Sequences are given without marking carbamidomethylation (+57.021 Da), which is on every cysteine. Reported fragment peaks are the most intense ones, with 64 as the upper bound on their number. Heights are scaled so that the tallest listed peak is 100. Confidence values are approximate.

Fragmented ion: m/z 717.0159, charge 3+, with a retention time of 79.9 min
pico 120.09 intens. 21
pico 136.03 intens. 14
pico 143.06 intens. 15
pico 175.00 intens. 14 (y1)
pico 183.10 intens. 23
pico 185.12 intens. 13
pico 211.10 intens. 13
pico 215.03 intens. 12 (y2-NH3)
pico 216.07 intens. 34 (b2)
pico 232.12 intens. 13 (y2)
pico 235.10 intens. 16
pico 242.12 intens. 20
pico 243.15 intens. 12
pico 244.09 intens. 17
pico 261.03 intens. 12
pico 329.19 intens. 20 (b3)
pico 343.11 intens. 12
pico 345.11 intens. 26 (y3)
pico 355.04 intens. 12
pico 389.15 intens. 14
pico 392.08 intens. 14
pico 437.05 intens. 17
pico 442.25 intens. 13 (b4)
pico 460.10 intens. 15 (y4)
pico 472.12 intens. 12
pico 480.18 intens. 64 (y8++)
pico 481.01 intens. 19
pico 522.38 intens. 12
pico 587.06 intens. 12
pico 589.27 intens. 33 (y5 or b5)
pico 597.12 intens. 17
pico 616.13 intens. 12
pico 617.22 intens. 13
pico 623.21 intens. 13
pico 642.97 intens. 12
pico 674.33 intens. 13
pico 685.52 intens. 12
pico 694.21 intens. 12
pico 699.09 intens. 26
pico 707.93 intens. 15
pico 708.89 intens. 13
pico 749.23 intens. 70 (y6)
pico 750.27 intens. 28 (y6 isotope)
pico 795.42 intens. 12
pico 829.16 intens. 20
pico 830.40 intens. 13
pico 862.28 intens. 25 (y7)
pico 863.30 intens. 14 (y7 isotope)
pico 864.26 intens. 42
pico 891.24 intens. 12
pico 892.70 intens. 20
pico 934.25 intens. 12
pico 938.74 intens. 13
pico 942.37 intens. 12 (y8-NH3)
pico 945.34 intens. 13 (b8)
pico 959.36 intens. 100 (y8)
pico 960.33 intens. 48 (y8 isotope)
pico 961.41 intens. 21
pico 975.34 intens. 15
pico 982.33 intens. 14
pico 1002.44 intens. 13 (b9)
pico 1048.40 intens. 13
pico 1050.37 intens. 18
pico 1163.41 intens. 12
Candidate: TNILM[Oxidation]QLDGSTPICEDIGR - confident, 99%
PTMs: oxidation on M5 | Formula: C88H149N25O33S2 | Mass error: +3.1 ppm | Matched intensity: 45% | Cleavages seen: 12 of 18 | From protein: Mitochondrial-processing peptidase subunit beta (A0A913XHY2) | Taxon: Exaiptasia diaphana | Neutral mass: 2148.026 Da

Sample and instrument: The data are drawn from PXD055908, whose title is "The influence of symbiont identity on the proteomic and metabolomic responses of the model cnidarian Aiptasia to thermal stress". Sample species: Exaiptasia diaphana. Conditions of this sample: material: host tissue fraction (symbionts removed). The proteins were cleaved with trypsin. Mass spectrometer Orbitrap Fusion Lumos, fragmentation HCD. Expect fragment mass errors of up to 0.5 m/z.